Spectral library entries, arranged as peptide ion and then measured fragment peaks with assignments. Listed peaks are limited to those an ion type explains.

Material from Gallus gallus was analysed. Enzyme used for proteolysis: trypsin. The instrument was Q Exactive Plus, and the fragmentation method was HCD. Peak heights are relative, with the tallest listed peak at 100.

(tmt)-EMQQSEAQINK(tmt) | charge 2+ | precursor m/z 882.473
230.170 100.0 "cleaved tag"
359.212 58.5 "b(1)"
376.276 38.1 "y(1)"
490.254 22.8 "b(2)"
490.318 56.5 "y(2)"
603.400 33.3 "y(3)"
618.309 27.1 "b(3)"
746.372 25.5 "b(4)"
802.498 23.1 "y(5)"
873.464 33.2 "prec-H2O²⁺"
873.955 68.3 "prec-NH3²⁺"
962.438 22.4 "b(6)"
1018.568 33.9 "y(7)"
1033.487 18.0 "b(7)"
1146.631 16.1 "y(8)"
1161.539 33.3 "b(8)"
1405.730 15.8 "y(10)"
ID confidence: very high

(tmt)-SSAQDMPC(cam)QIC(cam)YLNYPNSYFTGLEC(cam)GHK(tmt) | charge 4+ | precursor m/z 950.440
101.071 6.8 "Imm-Q"
104.053 5.7 "Imm-M"
133.043 6.5 "Imm-C(cam)"
136.075 18.7 "Imm-Y"
184.107 3.2 "int PN-CO"
212.102 11.5 "int PN"
228.133 6.9 "int LN"
230.096 4.3 "int PC(cam)-CO"
230.170 17.0 "cleaved tag"
258.090 12.3 "int PC(cam)"
289.094 6.6 "int C(cam)Q"
296.106 13.9 "int C(cam)Y-CO"
299.134 13.5 "int PNS"
317.203 3.7 "b(1)"
324.100 11.1 "int C(cam)Y"
365.694 3.5 "y(4)²⁺"
376.276 21.0 "y(1)"
386.148 31.8 "int PC(cam)Q"
391.194 5.1 "int YLN"
437.183 8.6 "int IC(cam)Y"
447.273 5.4 "a(3)"
462.196 5.8 "int YPNS"
475.267 5.3 "b(3)"
486.762 3.6 "y(6)²⁺"
499.229 8.4 "int PC(cam)QI"
513.332 7.9 "y(2)"
551.226 4.1 "int C(cam)YLN"
565.791 6.0 "y(8)²⁺"
570.354 10.3 "y(3)"
603.326 7.8 "b(4)"
609.264 3.9 "int PNSYF"
639.326 8.2 "y(9)²⁺"
710.314 4.2 "int PNSYFT"
718.355 84.9 "b(5)"
730.384 17.6 "y(4)"
812.387 4.9 "y(12)-H2O²⁺"
821.396 7.5 "y(12)²⁺"
849.395 100.0 "b(6)"
859.433 19.9 "y(5)"
861.422 6.9 "y(13)-NH3²⁺"
869.926 35.3 "y(13)²⁺"
942.450 3.8 "y(14)-H2O²⁺"
972.497 5.1 "y(6)"
999.962 4.7 "y(15)-NH3²⁺"
1029.532 24.7 "y(7)"
1106.476 7.3 "b(8)"
1130.568 16.3 "y(8)"
1234.527 9.4 "b(9)"
1277.637 17.2 "y(9)"
1347.607 7.0 "b(10)"
1440.707 5.2 "y(10)"
1738.812 7.0 "y(13)"
ID confidence: very high

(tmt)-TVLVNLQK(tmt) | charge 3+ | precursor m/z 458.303
101.071 4.0 "Imm-Q"
200.139 8.0 "int NL-CO"
214.118 5.6 "int VN"
228.134 4.2 "int NL"
230.170 30.4 "cleaved tag"
242.149 1.6 "int LQ"
244.157 5.6 "y(2)-NH3²⁺"
252.671 1.5 "y(2)²⁺"
303.222 1.9 "a(1)"
309.212 1.4 "y(3)²⁺"
327.202 2.3 "int LVN"
331.217 16.2 "b(1)"
359.248 2.0 "y(1)-NH3"
376.275 79.3 "y(1)"
402.292 7.1 "a(2)"
412.276 3.2 "b(2)-H2O"
430.285 60.0 "b(2)"
486.320 5.6 "y(2)-H2O"
487.307 22.4 "y(2)-NH3"
504.333 49.4 "y(2)"
513.334 1.0 "y(7)-NH3²⁺"
515.377 9.6 "a(3)"
543.369 100.0 "b(3)"
614.445 3.3 "a(4)"
617.417 14.1 "y(3)"
642.437 34.1 "b(4)"
714.436 4.8 "y(4)-NH3"
728.486 3.3 "a(5)"
731.461 6.6 "y(4)"
756.480 31.2 "b(5)"
813.501 1.1 "y(5)-NH3"
869.565 1.8 "b(6)"
ID confidence: very high

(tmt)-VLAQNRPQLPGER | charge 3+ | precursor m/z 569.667
101.071 10.3 "Imm-Q"
102.055 4.2 "Imm-E"
112.087 21.7 "Imm-R-NH3"
155.082 9.4 "int PG"
157.109 4.4 "y(1)-H2O"
158.092 15.9 "y(1)-NH3"
175.119 100.0 "y(1)"
226.118 22.2 "int PQ"
230.170 60.2 "cleaved tag"
284.125 8.0 "int PGE"
287.134 4.4 "y(2)-NH3"
301.243 16.4 "a(1)"
329.238 29.9 "b(1)"
339.200 5.1 "int PQL"
398.718 9.4 "y(7)²⁺"
441.207 33.3 "y(4)-NH3"
442.326 32.9 "b(2)"
458.235 53.7 "y(4)"
468.255 7.0 "y(8)-NH3²⁺"
513.361 35.6 "b(3)"
563.664 10.1 "prec-H2O³⁺"
571.318 17.3 "y(5)"
616.874 4.3 "b(9)-NH3²⁺"
625.383 34.5 "b(9)²⁺"
633.335 16.5 "y(11)²⁺"
641.419 22.4 "b(4)"
682.355 4.9 "y(6)-NH3"
689.877 38.0 "y(12)²⁺"
699.379 9.2 "y(6)"
702.418 14.7 "b(11)²⁺"
755.459 10.3 "b(5)"
766.938 45.2 "b(12)²⁺"
796.430 87.9 "y(7)"
894.537 9.2 "b(6)-NH3"
1049.539 10.4 "y(9)-NH3"
1248.645 6.9 "y(11)-NH3"
1361.736 7.0 "y(12)-NH3"
ID confidence: very high